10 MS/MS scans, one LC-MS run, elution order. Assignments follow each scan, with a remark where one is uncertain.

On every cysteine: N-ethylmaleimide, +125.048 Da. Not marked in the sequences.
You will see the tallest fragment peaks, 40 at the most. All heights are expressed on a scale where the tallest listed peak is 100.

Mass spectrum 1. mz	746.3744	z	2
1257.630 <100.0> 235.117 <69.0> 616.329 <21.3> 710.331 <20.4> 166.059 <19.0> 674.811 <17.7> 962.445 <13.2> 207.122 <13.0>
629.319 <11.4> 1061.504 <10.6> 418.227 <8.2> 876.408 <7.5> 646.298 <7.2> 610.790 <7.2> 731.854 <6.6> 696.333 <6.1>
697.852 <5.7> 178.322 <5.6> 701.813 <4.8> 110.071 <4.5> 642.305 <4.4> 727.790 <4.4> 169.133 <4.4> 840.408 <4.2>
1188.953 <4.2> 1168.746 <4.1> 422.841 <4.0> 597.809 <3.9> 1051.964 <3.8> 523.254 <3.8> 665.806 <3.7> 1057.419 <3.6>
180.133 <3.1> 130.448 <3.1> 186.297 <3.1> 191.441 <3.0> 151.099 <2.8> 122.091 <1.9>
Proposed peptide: PHPVVGSSDPTPSSK
Probability correct: 0.90
Mods: none
Annotation: 1257.630 [y13]; 235.117 [b2]; 616.329 [y6]; 962.445 [y10]; 207.122 [a2]; 629.319 [y13(2+)]; 1061.504 [y11]; 418.227 [y4]; 876.408 [b9]; 697.852 [y14(2+)]; 110.071 [imm H]

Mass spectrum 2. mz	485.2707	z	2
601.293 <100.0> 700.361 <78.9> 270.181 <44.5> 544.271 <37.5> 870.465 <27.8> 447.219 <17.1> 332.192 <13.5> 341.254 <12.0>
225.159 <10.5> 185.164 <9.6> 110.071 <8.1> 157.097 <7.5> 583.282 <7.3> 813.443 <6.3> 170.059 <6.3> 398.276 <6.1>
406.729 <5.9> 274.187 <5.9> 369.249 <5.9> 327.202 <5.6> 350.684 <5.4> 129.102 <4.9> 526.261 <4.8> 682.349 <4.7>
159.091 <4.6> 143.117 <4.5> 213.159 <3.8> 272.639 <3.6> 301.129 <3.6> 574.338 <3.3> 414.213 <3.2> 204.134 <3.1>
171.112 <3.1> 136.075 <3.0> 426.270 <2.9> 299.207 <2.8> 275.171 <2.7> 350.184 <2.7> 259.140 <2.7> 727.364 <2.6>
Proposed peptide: VGIVGPN[+0.9840]GAGK
Probability correct: 0.99
Mods: deamidation on N7
Annotation: 601.293 [y7]; 700.361 [y8]; 270.181 [b3]; 544.271 [y6]; 870.465 [y10]; 447.219 [y5]; 332.192 [y4]; 341.254 [a4]; 185.164 [int IV-CO]; 157.097 [b2]; 813.443 [y9]; 398.276 [a5]; 369.249 [b4]; 327.202 [int GIVG]; 350.684 [y8(2+)]; 129.102 [a2]; 143.117 [int GI-CO]; 213.159 [int IV]; 272.639 [y6(2+)]; 204.134 [y2]; 171.112 [int GI]; 426.270 [b5]; 275.171 [y3]

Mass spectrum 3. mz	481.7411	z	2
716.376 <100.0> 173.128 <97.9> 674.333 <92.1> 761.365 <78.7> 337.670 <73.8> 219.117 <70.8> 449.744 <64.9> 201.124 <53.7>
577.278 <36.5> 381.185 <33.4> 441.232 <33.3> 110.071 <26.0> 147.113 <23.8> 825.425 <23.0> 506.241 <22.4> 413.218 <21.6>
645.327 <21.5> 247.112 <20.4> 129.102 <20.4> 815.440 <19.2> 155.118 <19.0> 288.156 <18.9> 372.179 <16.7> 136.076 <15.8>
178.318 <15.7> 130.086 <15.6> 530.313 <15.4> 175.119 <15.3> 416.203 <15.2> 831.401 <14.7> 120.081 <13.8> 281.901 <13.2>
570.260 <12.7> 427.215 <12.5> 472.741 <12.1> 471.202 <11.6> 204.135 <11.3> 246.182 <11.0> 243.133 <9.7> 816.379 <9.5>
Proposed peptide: M[+15.9949]VADHFVK
Probability correct: 0.99
Mods: oxidation on M1
Annotation: 716.376 [y6]; 219.117 [a2]; 449.744 [parent-CH4SO(2+)]; 110.071 [imm H]; 147.113 [y1]; 506.241 [b5-CH4SO]; 645.327 [y5]; 247.112 [b2]; 129.102 [y1-H2O]; 815.440 [y7]; 130.086 [y1-NH3]; 530.313 [y4]; 120.081 [imm F]; 472.741 [parent-H2O(2+)]; 471.202 [int ADHF]; 246.182 [y2]; 816.379 [b7]

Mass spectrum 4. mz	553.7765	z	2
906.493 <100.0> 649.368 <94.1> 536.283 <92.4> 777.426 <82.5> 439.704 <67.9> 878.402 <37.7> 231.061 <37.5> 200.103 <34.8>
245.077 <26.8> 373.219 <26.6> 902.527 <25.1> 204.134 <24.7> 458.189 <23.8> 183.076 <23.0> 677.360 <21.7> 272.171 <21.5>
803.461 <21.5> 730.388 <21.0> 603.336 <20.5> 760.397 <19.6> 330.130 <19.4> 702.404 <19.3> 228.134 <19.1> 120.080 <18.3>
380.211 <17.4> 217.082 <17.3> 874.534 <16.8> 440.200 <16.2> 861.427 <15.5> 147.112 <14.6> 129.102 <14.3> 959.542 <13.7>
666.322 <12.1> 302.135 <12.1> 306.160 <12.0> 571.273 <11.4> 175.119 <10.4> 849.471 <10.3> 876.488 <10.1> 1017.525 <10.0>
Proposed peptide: N[+0.9840]DVQIYTPR
Probability correct: 0.98
Mods: deamidation on N1
Annotation: 649.368 [y5]; 536.283 [y4]; 777.426 [y6]; 231.061 [b2]; 373.219 [y3]; 458.189 [b4]; 272.171 [y2]; 760.397 [y6-NH3]; 330.130 [b3]; 228.134 [int VQ]; 380.211 [y6-H2O(2+)]; 302.135 [a3]; 571.273 [b5]; 175.119 [y1]; 876.488 [y7]

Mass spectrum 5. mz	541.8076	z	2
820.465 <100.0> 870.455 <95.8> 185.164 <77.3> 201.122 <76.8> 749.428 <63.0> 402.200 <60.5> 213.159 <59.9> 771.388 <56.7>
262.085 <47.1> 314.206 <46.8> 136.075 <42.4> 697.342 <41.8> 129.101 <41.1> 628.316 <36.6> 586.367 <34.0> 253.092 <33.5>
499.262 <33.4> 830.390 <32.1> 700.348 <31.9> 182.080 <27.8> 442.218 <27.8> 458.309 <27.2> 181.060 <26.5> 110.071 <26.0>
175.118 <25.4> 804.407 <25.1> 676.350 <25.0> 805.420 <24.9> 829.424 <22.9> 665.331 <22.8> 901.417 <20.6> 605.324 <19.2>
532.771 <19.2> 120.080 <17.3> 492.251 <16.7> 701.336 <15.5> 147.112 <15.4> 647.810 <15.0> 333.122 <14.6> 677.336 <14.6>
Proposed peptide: LVVAAIEEE[-18.0106]K
Probability correct: 0.15
Other candidates: LVVAAIE[-18.0106]EEK, 0.15; LVVAAIEE[-18.0106]EK, 0.15
Annotation (best match): 870.455 [y8]; 185.164 [a2]; 213.159 [b2]; 771.388 [y7]; 129.101 [y1-H2O]; 700.348 [y6]; 147.112 [y1]

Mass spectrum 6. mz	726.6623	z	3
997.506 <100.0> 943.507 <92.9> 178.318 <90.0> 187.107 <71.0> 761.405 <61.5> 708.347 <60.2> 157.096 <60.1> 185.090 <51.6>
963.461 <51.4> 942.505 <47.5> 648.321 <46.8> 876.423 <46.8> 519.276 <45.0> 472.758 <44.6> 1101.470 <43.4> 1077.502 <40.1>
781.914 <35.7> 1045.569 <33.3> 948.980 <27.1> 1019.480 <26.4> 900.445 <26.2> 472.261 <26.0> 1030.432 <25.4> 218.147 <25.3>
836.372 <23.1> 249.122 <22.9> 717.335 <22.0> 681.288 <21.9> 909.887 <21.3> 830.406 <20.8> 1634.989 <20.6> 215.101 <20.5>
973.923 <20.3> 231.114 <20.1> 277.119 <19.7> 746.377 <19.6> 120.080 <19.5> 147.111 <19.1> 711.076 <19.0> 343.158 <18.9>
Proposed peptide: DVQFGHAGSMANSDLETAEAK
Probability correct: 0.99
Mods: none
Annotation: 187.107 [a2]; 761.405 [y7]; 963.461 [y9]; 648.321 [y6]; 876.423 [y8]; 519.276 [y5]; 1101.470 [b11]; 1077.502 [y10]; 1030.432 [b10]; 218.147 [y2]; 836.372 [y17-NH3(2+)]; 909.887 [y18-NH3(2+)]; 215.101 [b2]; 973.923 [y19-NH3(2+)]; 120.080 [imm F]; 147.111 [y1]; 343.158 [b3]

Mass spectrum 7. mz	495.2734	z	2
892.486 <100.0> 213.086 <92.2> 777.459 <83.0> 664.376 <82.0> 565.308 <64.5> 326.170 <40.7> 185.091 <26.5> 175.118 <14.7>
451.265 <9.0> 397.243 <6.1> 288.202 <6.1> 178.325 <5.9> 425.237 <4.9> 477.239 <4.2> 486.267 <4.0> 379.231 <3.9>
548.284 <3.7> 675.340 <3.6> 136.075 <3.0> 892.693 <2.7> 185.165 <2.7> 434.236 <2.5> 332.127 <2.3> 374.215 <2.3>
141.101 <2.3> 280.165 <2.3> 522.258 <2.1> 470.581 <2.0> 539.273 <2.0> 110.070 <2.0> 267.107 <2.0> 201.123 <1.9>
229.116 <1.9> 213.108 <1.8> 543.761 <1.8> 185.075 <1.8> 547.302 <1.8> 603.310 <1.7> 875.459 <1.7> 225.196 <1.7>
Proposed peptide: PDIVNYLR
Probability correct: 0.99
Mods: none
Annotation: 892.486 [y7]; 213.086 [b2]; 777.459 [y6]; 664.376 [y5]; 565.308 [y4]; 326.170 [b3]; 185.091 [a2]; 175.118 [y1]; 451.265 [y3]; 397.243 [a4]; 288.202 [y2]; 425.237 [b4]; 486.267 [parent-H2O(2+)]; 548.284 [y4-NH3]; 136.075 [imm Y]; 434.236 [y3-NH3]; 522.258 [b5-NH3]; 201.123 [int DI-CO]; 229.116 [int DI]; 875.459 [y7-NH3]

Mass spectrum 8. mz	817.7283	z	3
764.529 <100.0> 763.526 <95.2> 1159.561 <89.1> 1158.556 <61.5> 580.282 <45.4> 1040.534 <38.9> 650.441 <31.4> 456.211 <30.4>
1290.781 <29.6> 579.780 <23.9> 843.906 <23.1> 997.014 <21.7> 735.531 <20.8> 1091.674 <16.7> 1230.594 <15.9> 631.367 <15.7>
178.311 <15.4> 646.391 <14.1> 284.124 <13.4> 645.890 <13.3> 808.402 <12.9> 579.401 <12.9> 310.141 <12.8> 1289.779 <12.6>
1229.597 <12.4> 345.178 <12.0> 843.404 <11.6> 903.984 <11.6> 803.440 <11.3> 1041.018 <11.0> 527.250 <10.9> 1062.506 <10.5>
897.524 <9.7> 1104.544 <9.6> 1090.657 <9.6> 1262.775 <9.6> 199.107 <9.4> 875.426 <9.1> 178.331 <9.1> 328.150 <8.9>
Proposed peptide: GAN[+0.9840]GASGEAVDTGRDFVASLNLSNK
Probability correct: 0.60
Annotation: 1040.534 [y20(2+)]; 997.014 [y19(2+)]; 903.984 [y17(2+)]; 1104.544 [y22(2+)]

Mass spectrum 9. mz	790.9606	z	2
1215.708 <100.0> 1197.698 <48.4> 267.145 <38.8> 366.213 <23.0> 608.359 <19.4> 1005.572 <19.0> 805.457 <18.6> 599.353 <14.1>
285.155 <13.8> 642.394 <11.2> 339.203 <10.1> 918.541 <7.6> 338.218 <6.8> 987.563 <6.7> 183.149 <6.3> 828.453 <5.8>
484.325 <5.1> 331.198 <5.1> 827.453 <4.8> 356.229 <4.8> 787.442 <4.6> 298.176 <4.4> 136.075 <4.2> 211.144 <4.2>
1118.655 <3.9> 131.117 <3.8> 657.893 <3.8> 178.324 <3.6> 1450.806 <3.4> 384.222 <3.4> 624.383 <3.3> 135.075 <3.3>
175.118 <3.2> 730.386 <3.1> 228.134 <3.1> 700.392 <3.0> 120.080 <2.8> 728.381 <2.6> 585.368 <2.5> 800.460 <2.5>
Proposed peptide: unassigned

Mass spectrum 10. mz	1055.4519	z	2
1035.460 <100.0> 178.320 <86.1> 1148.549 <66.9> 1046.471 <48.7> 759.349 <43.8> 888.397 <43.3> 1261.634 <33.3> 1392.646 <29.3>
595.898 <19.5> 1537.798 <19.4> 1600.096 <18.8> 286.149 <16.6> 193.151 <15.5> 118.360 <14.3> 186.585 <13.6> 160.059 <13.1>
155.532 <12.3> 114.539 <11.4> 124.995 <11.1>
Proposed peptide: N[+0.9840]GSTCEMILFEGEGHGFR
Probability correct: 0.90
Mods: deamidation on N1
Annotation: 1035.460 [y9]; 1148.549 [y10]; 759.349 [y7]; 888.397 [y8]; 1261.634 [y11]

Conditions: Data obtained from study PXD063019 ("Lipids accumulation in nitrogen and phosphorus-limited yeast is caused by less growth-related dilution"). Species listed for the study: Yarrowia lipolytica and Rhodotorula toruloides. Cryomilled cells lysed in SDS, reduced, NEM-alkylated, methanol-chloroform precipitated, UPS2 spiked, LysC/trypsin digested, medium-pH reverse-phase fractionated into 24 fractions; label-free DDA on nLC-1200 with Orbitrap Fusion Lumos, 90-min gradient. Sample details: strain: IFO0880; material: cells; method: label-free data-dependent acquisition, Orbitrap Fusion Lumos. Digestion protease: trypsin. The peptide ions were fragmented by HCD.